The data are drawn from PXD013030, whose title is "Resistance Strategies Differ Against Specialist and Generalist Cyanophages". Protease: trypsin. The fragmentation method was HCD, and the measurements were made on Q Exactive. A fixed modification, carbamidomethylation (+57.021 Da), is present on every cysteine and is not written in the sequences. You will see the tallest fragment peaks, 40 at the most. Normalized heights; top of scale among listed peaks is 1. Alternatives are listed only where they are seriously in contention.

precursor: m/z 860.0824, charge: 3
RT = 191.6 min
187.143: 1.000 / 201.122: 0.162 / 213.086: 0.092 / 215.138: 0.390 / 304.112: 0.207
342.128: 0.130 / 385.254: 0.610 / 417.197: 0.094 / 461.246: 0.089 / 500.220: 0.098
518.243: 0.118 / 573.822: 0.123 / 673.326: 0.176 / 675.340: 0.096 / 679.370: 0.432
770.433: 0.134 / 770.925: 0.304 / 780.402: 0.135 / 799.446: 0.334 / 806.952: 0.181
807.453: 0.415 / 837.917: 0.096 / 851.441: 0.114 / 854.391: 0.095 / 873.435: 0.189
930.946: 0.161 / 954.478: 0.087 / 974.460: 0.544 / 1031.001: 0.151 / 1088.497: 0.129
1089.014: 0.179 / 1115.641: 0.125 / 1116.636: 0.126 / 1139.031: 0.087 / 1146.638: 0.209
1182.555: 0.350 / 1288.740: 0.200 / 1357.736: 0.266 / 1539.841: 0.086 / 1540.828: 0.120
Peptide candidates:
  TISTDISN(deam)ADSDPNPHIWLDPIR - firm
Elemental formula: C112H172N30O40; Monoisotopic mass: 2577.2347 Da; Precursor error: -3.6 ppm; Matched intensity: 68%; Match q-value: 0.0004
Matched peaks:
385.254 → y3
799.446 → y6
1146.638 → y9
573.822 → y9^2
1357.736 → y11
679.370 → y11^2
780.402 → y13^2
837.917 → y14^2
873.435 → y15^2
930.946 → y16^2
974.460 → y17^2
1031.001 → y18^2
1139.031 → y20^2
1182.555 → y21^2
215.138 → b2
518.243 → b5
1088.497 → b20-18^2
187.143 → a2
201.122 → internal IS
213.086 → internal DP
304.112 → internal STD
417.197 → internal ISTD